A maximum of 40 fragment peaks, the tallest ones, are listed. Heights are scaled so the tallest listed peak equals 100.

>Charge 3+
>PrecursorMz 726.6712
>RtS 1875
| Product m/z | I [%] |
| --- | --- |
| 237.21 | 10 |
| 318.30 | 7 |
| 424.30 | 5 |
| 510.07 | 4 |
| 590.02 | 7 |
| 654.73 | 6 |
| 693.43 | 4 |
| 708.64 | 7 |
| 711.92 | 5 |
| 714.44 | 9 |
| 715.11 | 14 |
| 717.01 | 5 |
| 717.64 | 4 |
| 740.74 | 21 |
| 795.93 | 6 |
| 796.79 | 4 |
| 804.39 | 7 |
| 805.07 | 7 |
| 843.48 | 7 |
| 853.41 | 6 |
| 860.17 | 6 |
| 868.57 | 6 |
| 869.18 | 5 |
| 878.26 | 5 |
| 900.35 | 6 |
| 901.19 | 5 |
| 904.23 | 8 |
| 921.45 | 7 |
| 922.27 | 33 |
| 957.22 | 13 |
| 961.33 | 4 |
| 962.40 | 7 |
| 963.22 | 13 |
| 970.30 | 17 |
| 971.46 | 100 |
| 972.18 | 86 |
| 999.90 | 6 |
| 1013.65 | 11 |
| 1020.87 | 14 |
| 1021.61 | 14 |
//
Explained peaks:
| m/z | ion |
|---|---|
| 693.43 | y(6) |
| 853.41 | y(7) |
| 590.02 | y(10)++ |
| 922.27 | y(16)++ |
| 971.46 | y(17)++ |
| 1020.87 | y(18)++ |
| 237.21 | b(2) |
| 843.48 | b(15)++ |
| 900.35 | b(16)++ |
| 957.22 | b(17)++ |
| 1013.65 | b(18)++ |
| 318.30 | b(3)-H2O |
Ranking:
- HVVSC[Carbamidomethyl]SSQDSTHC[Carbamidomethyl]AENLLK[Label:13C(6)] (confidence 99%)
PTMs: carbamidomethylation on C5, carbamidomethylation on C13 and a heavy SILAC label on K19
Formula: C81[13C]6H142N28O33S2
Monoisotopic mass: 2176.9937 Da
Precursor error: -0.9 ppm
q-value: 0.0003
Source protein: DNA repair protein XRCC1 (Xrcc1, Q60596)
Residues: 8-26
Species: Mus musculus
Measured neutral mass: 2176.992 Da

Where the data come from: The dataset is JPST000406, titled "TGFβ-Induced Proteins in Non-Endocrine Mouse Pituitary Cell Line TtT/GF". Organism: Mus musculus. The sample: strain: TtT/GF; material: cultured cells; silac mix: vehicle (light) and SB431542 TGFβ receptor I inhibitor (heavy); fraction: fraction 11. The peptides result from digestion with trypsin. Acquisition was done on LTQ Orbitrap. Fragment tolerance: 0.5 m/z.